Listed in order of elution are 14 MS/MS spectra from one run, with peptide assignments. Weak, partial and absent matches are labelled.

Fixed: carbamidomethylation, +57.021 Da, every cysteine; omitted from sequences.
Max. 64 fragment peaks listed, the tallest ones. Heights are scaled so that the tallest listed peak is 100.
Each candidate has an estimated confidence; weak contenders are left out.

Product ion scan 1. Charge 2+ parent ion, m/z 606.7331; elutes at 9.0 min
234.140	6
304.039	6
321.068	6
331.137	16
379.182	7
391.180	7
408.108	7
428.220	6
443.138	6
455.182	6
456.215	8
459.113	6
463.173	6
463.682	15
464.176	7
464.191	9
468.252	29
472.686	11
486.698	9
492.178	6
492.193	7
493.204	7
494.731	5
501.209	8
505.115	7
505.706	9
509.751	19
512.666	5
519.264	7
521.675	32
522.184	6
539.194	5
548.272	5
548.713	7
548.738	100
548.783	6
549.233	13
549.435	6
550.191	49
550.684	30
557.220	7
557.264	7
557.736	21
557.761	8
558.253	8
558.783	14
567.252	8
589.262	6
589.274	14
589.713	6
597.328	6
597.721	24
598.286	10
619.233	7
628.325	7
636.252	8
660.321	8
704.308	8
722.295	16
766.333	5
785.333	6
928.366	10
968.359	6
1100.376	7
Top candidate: LGCCSS[+79.9663]PHSK
Estimated probability: 0.80
Competing matches: LGCCS[+79.9663]SPHSK (0.15)
Too few site-determining ions to place the modification firmly.
Source protein: NEDD4-binding protein 1 (N4BP1, O75113)
Identified fragments under the best match: 550.191 -> y9^2+, 521.675 -> y8^2+, 468.252 -> y4, 597.721 -> parent-18^2+, 557.736 -> parent-98^2+, 331.137 -> b3, 722.295 -> y6, 472.686 -> y8-98^2+, 501.209 -> y9-98^2+, 234.140 -> y2, 968.359 -> b9-98, 512.666 -> y8-18^2+

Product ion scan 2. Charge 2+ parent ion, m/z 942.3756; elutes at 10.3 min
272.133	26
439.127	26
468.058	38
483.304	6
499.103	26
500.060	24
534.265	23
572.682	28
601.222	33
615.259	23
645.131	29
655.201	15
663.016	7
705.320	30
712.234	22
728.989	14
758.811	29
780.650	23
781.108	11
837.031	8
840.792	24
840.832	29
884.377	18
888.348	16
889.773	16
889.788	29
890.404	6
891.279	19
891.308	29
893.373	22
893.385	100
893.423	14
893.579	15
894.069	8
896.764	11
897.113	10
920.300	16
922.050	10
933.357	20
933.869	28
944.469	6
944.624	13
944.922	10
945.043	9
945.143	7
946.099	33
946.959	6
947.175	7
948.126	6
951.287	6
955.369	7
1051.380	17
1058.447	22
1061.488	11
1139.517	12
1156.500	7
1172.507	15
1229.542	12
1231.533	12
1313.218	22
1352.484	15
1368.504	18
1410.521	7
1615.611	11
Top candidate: RDS[+79.9663]SEGPPGSEGDGGGQSK
Estimated probability: 0.35
Competing matches: RDSS[+79.9663]EGPPGSEGDGGGQSK (0.15); other (0.50)
Too few site-determining ions to place the modification firmly.
Identified fragments under the best match: 893.385 -> parent-98^2+, 705.320 -> y8, 933.869 -> parent-17^2+, 439.127 -> b3, 272.133 -> b2, 499.103 -> internal DS[+79.9663]SE, 615.259 -> y14^2+, 712.234 -> b6, 1058.447 -> y12-17, 933.357 -> parent-18^2+, 1172.507 -> y13, 655.201 -> b5, 1229.542 -> y14

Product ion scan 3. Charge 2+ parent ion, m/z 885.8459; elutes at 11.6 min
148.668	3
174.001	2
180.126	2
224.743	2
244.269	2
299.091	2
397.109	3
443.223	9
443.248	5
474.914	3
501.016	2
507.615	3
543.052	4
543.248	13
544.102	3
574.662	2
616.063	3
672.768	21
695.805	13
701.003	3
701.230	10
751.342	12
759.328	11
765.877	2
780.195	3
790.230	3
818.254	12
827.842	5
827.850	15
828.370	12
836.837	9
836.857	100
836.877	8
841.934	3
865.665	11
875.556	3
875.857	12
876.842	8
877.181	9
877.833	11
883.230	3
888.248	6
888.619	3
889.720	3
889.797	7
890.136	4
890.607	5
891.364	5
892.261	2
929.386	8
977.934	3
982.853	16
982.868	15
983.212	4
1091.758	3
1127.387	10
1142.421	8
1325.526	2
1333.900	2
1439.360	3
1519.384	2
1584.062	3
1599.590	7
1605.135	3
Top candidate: REEQTDTS[+79.9663]DGESVTH
Estimated probability: 0.50
Competing matches: REEQTDT[+79.9663]SDGESVTH (0.10); other (0.40)
Too few site-determining ions to place the modification firmly.
Identified fragments under the best match: 836.857 -> parent-98^2+, 543.248 -> b4, 759.328 -> b6, 1127.387 -> y10, 443.223 -> y4, 876.842 -> parent-18^2+, 929.386 -> b8-98

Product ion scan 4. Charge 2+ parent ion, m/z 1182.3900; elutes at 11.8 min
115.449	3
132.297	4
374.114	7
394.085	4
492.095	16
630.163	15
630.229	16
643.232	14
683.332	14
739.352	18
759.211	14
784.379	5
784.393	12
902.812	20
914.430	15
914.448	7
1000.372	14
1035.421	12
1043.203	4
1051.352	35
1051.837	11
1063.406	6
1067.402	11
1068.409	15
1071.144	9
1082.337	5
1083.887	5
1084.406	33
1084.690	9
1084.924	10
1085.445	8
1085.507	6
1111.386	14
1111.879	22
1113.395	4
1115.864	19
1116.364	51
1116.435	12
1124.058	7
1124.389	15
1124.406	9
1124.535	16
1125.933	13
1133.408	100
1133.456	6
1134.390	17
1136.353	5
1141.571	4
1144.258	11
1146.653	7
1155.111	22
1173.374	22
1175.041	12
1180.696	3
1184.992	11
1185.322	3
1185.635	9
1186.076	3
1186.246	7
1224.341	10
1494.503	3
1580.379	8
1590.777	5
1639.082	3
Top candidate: KPAQEETEETS[+79.9663]S[+79.9663]QES[+79.9663]AEED
Estimated probability: 0.40
Competing matches: KPAQEETEET[+79.9663]S[+79.9663]SQES[+79.9663]AEED (0.15); KPAQEETEET[+79.9663]SS[+79.9663]QES[+79.9663]AEED (0.15); other (0.30)
Too few site-determining ions to place the modification firmly.
Identified fragments under the best match: 1051.352 -> b17^2+, 1173.374 -> parent-18^2+, 1115.864 -> b18^2+, 630.163 -> y5, 683.332 -> b6, 759.211 -> y6, 1580.379 -> y12, 374.114 -> y3-18, 784.379 -> b7

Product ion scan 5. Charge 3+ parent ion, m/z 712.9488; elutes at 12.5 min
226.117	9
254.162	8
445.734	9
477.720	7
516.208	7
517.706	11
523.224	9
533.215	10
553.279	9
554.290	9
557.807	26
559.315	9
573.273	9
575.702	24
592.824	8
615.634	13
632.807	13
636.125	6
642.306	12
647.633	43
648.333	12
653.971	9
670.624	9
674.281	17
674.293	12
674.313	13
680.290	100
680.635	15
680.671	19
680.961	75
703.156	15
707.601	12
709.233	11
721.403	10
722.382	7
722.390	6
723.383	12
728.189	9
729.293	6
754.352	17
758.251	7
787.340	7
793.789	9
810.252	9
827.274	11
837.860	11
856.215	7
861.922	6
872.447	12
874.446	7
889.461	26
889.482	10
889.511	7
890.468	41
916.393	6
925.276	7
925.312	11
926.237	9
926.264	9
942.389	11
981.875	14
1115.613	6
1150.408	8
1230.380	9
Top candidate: HASS[+79.9663]S[+79.9663]PES[+79.9663]PKPAPAPGSHR
Estimated probability: 0.35
Competing matches: HAS[+79.9663]SS[+79.9663]PES[+79.9663]PKPAPAPGSHR (0.25); other (0.40)
Too few site-determining ions to place the modification firmly.
Identified fragments under the best match: 680.290 -> parent-98^3+, 889.461 -> y9, 557.807 -> y11^2+, 575.702 -> b10-98^2+, 754.352 -> y14^2+, 981.875 -> b18^2+, 632.807 -> y12-17^2+, 872.447 -> y9-17, 837.860 -> y15^2+, 553.279 -> y5, 1230.380 -> b10-18, 226.117 -> internal APG, 1150.408 -> b10-98, 856.215 -> b7, 758.251 -> b7-98

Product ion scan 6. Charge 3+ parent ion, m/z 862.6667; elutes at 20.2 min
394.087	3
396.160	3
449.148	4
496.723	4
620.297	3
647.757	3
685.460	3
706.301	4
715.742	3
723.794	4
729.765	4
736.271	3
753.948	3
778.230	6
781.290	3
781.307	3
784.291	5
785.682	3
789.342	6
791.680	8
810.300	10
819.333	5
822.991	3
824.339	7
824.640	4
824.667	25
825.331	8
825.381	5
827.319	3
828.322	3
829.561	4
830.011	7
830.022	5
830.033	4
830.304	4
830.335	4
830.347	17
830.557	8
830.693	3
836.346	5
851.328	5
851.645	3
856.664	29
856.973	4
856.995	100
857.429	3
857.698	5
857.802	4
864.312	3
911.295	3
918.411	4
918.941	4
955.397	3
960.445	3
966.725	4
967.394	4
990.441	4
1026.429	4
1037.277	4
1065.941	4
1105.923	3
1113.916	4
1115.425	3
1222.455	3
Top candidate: QES[+79.9663]CS[+79.9663]PHHPQVLAQQGSGSS[+79.9663]PK
Estimated probability: 0.40
Competing matches: QES[+79.9663]CS[+79.9663]PHHPQVLAQQGSGS[+79.9663]SPK (0.10); QES[+79.9663]CS[+79.9663]PHHPQVLAQQGS[+79.9663]GSSPK (0.05); other (0.45)
Too few site-determining ions to place the modification firmly.
Identified fragments under the best match: 856.995 -> parent-17^3+, 856.664 -> parent-18^3+, 810.300 -> y8-17, 830.011 -> parent-98^3+, 1026.429 -> y10, 967.394 -> b17-98^2+, 955.397 -> y9, 715.742 -> b11-17^2+, 827.319 -> y8

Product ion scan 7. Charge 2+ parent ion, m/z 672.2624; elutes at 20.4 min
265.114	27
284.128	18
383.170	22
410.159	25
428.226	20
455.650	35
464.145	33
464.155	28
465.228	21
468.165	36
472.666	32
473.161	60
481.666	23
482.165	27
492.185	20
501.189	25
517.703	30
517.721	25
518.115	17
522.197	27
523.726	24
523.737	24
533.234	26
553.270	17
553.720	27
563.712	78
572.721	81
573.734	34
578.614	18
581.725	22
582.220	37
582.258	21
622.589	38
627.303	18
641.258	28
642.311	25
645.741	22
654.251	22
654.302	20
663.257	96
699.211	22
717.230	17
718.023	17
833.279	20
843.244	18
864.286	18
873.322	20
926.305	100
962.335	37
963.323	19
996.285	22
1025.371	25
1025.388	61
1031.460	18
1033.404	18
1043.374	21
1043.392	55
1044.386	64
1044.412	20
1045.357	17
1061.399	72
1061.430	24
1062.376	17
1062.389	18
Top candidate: EGHS[+79.9663]PEGSTVTY
Estimated probability: 0.35
Competing matches: other (0.65)
Identified fragments: 663.257 -> parent-18^2+, 572.721 -> b11-18^2+, 1061.399 -> b10, 962.335 -> b9, 472.666 -> b9-18^2+, 265.114 -> y2-18, 522.197 -> b10-18^2+, 482.165 -> b9^2+ isotope, 481.666 -> b9^2+, 581.725 -> b11^2+, 699.211 -> b6-18, 465.228 -> y4-18, 1043.374 -> b10-18, 1033.404 -> a10, 284.128 -> internal PEG, 627.303 -> y6, 717.230 -> b6

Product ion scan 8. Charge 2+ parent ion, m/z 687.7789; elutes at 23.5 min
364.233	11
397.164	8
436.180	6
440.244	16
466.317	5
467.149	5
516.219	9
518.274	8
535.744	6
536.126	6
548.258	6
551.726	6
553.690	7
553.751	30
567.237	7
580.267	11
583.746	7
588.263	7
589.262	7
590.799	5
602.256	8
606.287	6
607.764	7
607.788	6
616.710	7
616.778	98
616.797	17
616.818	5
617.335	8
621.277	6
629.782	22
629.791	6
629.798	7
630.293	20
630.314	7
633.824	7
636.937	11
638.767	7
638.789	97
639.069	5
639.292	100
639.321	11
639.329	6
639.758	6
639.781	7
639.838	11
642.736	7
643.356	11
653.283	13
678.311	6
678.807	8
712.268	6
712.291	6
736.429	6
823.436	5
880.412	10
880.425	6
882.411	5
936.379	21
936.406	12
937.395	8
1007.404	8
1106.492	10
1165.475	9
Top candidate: TS[+79.9663]PEGGIHLSCH
Estimated probability: 0.60
Competing matches: other (0.40)
Identified fragments: 639.292 -> parent-98^2+ isotope, 638.789 -> parent-98^2+, 553.751 -> y10^2+, 653.283 -> y5, 364.233 -> internal IHL, 1106.492 -> y10, 880.412 -> y8, 516.219 -> y4, 397.164 -> b4-98, 588.263 -> y11-98^2+

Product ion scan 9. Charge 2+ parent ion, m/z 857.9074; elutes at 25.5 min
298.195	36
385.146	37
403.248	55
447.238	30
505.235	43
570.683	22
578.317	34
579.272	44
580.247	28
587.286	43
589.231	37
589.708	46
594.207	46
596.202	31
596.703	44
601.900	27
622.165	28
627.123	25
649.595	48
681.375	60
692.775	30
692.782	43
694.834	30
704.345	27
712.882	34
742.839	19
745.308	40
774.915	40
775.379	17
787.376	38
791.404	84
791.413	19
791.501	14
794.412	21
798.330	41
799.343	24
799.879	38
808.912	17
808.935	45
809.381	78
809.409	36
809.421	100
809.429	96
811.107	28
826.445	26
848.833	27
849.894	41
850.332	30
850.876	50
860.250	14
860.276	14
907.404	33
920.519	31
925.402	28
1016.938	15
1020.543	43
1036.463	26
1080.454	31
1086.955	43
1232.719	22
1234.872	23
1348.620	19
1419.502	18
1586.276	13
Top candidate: S[+79.9663]GEELVTKPVGGNYGK
Estimated probability: 0.80
Competing matches: other (0.20)
Identified fragments: 791.404 -> y8, 681.375 -> y13^2+, 1020.543 -> y10, 596.202 -> b5, 826.445 -> b8-98, 1232.719 -> y12, 1348.620 -> b13, 808.912 -> parent-98^2+

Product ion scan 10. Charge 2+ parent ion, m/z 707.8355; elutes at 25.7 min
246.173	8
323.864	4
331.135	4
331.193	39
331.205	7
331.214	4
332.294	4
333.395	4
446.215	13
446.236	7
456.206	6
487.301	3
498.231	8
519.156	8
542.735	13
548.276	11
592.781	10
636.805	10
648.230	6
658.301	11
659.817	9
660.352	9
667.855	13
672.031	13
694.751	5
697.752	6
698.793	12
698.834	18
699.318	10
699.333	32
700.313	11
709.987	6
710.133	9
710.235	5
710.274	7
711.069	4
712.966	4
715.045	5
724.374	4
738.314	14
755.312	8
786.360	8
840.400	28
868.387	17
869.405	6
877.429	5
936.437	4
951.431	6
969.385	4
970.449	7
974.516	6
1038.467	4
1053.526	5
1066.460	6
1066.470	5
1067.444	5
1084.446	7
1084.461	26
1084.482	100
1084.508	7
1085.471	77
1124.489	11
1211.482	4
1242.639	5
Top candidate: unidentified

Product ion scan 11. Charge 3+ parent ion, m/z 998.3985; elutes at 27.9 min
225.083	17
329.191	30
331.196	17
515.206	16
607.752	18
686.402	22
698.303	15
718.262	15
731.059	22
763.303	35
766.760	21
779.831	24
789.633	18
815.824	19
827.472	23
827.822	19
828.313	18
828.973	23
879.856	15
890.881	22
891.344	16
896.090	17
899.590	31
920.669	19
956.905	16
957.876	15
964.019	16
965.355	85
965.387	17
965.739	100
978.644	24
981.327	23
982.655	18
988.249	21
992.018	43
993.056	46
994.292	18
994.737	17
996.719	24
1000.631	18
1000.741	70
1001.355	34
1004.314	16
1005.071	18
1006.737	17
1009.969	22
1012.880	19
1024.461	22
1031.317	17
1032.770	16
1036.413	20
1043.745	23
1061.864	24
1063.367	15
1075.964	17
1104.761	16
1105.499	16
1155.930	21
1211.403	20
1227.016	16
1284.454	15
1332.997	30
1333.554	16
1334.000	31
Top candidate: no confident match

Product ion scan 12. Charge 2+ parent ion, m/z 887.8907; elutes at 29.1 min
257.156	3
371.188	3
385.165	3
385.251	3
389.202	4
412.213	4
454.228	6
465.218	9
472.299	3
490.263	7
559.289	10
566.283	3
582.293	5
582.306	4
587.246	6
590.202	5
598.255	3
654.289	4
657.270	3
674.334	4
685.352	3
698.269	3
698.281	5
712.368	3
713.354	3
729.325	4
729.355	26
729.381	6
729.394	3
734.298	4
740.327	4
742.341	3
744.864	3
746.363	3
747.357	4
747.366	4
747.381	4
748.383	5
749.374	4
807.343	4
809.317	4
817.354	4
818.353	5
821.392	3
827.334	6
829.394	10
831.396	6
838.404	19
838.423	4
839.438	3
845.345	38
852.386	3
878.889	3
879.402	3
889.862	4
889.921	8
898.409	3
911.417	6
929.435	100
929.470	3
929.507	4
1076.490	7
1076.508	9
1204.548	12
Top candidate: TSSLT[+79.9663]QFPPSQSEER via the M+1 peak
Estimated probability: 0.55
Competing matches: TSS[+79.9663]LTQFPPSQSEER via the M+1 peak (0.15); TS[+79.9663]SLTQFPPSQSEER via the M+1 peak (0.05); other (0.25)
Too few site-determining ions to place the modification firmly.
Identified fragments under the best match: 929.435 -> y8, 845.345 -> b7, 838.404 -> parent-98^2+, 1204.548 -> y10, 465.218 -> y8^2+, 1076.508 -> y9, 911.417 -> y8-18, 827.334 -> b7-18, 818.353 -> a7 isotope, 698.281 -> b6, 747.366 -> b7-98, 817.354 -> a7, 389.202 -> b4, 371.188 -> b4-18, 878.889 -> parent-17^2+

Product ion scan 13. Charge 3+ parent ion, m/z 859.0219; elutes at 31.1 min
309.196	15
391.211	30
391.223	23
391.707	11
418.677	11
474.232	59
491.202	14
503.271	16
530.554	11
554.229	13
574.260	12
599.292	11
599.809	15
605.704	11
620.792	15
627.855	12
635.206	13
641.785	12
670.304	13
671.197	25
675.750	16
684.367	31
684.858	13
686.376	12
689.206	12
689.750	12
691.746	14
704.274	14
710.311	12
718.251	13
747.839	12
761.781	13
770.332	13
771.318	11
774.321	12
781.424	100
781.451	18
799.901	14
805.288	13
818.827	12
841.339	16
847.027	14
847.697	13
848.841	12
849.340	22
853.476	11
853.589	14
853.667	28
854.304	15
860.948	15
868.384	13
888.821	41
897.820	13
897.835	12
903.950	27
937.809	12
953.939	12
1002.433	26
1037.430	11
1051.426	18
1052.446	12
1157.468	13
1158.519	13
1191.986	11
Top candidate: S[+79.9663]RS[+79.9663]PT[+79.9663]PPSSAGLGSNSAPPIPDSR
Estimated probability: 0.25
Competing matches: S[+79.9663]RS[+79.9663]PTPPSS[+79.9663]AGLGSNSAPPIPDSR (0.15); S[+79.9663]RS[+79.9663]PTPPS[+79.9663]SAGLGSNSAPPIPDSR (0.15); SRS[+79.9663]PT[+79.9663]PPSS[+79.9663]AGLGSNSAPPIPDSR (0.05); other (0.40)
Too few site-determining ions to place the modification firmly.
Identified fragments under the best match: 781.424 -> y7, 474.232 -> y4, 888.821 -> b17-18^2+, 684.367 -> y6, 391.211 -> y7^2+, 903.950 -> y19^2+, 1002.433 -> b20-98^2+, 671.197 -> b5-98, 849.340 -> b17-98^2+ isotope, 1051.426 -> b20^2+, 761.781 -> b14^2+, 718.251 -> b13^2+, 1157.468 -> b22^2+, 897.835 -> b17^2+, 848.841 -> b17-98^2+, 689.750 -> b12^2+, 599.292 -> y12^2+, 1191.986 -> b23-18^2+

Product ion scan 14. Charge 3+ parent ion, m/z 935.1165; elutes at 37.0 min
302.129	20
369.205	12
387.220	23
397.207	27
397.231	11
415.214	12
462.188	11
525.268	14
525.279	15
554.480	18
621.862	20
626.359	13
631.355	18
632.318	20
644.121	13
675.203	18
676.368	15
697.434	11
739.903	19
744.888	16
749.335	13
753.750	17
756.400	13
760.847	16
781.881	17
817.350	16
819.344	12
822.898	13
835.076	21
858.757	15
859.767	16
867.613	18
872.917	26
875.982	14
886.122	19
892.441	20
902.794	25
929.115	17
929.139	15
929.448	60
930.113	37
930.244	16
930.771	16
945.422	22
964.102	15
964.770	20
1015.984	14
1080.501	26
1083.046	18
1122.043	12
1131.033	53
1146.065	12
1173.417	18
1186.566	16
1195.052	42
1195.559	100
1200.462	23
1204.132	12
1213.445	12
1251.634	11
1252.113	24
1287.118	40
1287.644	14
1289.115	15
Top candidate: ETAIQTEDSAISES[+79.9663]PEEPLPNLKPK
Estimated probability: 0.70
Competing matches: ETAIQTEDSAIS[+79.9663]ESPEEPLPNLKPK (0.15); other (0.15)
Too few site-determining ions to place the modification firmly.
Source protein: Cordon-bleu protein-like 1 (COBLL1, Q53SF7)
Identified fragments under the best match: 1195.559 -> y21^2+ isotope, 929.448 -> parent-17^3+, 1131.033 -> y20^2+, 1195.052 -> y21^2+, 1287.118 -> y23^2+, 397.207 -> b4-18, 1080.501 -> y19^2+, 387.220 -> a4, 302.129 -> b3, 631.355 -> y11^2+, 929.115 -> parent-18^3+, 1186.566 -> y21-17^2+, 1015.984 -> y18^2+, 525.268 -> b5-18, 822.898 -> y14^2+, 415.214 -> b4, 1122.043 -> y20-18^2+, 1146.065 -> y21-98^2+

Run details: Species sampled: Homo sapiens. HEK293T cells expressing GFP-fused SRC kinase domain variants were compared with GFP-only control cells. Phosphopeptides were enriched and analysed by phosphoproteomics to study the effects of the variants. Recorded for this sample: strain: HEK293T; material: cell lysate; extract: TiO2 phosphopeptide enrichment. The protease here was trypsin.